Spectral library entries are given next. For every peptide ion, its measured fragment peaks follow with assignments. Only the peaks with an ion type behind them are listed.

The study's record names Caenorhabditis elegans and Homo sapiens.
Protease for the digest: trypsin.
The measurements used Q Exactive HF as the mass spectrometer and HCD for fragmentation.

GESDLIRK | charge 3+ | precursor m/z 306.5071
84.08 (309) imm(K-NH3)
86.10 (923) imm(L/I)
88.04 (643) imm(D)
129.10 (188) y1-H2O
130.09 (169) y1-NH3
147.11 (217) y1
159.08 (999) a2
175.07 (238) int(SD-CO)
187.07 (169) b2
203.07 (211) int(SD)
208.65 (161) y3++
265.19 (421) y4++
303.21 (173) y2
322.71 (225) y5++
366.22 (394) y6++
416.30 (477) y3
529.38 (400) y4
644.41 (176) y5
How sure: 99%

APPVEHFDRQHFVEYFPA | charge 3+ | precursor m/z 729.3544
169.10 (147) b2
187.11 (999) y2
248.14 (25) b3-H2O
266.15 (43) b3
334.18 (44) y3
423.23 (30) int(PPVE)
494.26 (39) b5
657.82 (131) b11++
695.84 (48) y11-H2O++
731.36 (188) b12++
780.89 (109) b13++
836.40 (25) b14-H2O++
845.41 (320) b14++
926.94 (139) b15++
1000.48 (28) b16++
1000.97 (28) y16-NH3++
How sure: 99%

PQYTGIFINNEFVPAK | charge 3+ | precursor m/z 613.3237
129.10 (179) y1-H2O
130.09 (122) y1-NH3
136.08 (511) imm(Y)
141.10 (83) int(PA-CO)
147.11 (294) y1
169.10 (102) int(PA)
200.14 (60) y2-H2O
218.15 (216) y2
226.12 (343) b2
229.10 (85) int(NN)
244.09 (84) int(NE)
315.20 (999) y3
358.14 (122) int(NNE)
389.18 (156) b3
414.27 (124) y4
490.23 (61) b4
505.20 (77) int(NNEF)
529.24 (71) b5-H2O
547.25 (145) b5
561.34 (68) y5
632.34 (138) a6
660.34 (207) b6
779.41 (68) a7
807.41 (109) b7
918.47 (66) y8
How sure: 99%